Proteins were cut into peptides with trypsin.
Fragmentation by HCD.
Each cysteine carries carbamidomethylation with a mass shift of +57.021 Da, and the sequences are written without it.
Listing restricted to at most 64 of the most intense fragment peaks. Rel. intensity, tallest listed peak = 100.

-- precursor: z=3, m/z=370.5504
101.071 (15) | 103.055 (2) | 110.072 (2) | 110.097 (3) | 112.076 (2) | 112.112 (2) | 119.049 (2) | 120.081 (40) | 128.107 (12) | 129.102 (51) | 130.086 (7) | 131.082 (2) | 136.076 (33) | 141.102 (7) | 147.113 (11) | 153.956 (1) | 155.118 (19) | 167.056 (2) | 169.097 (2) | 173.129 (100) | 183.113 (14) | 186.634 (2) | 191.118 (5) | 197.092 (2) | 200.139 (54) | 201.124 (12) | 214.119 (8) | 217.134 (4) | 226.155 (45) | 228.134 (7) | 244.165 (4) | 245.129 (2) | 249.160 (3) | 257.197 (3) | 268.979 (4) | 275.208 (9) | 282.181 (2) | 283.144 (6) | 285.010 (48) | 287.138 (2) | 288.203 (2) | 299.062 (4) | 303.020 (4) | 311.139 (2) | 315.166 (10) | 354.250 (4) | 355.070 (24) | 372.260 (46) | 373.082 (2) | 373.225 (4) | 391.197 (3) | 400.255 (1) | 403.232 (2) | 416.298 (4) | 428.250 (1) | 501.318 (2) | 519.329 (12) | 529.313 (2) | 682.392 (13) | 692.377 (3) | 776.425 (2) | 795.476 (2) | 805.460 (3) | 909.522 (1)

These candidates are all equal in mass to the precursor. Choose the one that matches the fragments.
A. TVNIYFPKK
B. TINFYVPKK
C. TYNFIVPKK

The peptide is TVNIYFPKK (A). How many b and y ions does each candidate match? 11 for A, 4 for B and 4 for C.

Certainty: 99%
Ions assigned:
  120.081 Imm-F
  129.102 y1-H2O
  130.086 y1-NH3
  136.076 Imm-Y
  147.113 y1
  173.129 a2
  183.113 b2-H2O
  186.634 y3 2+
  200.139 int NI-CO
  201.124 b2
  214.119 int VN
  217.134 int FP-CO
  226.155 int PK
  228.134 int NI
  245.129 int FP
  257.197 y2-H2O
  275.208 y2
  283.144 int YF-CO
  311.139 int YF
  315.166 b3
  354.250 y3-H2O
  372.260 y3
  373.225 int FPK
  391.197 int NIY
  400.255 a4
  428.250 b4
  501.318 y4-H2O
  519.329 y4
  682.392 y5
  795.476 y6
  909.522 y7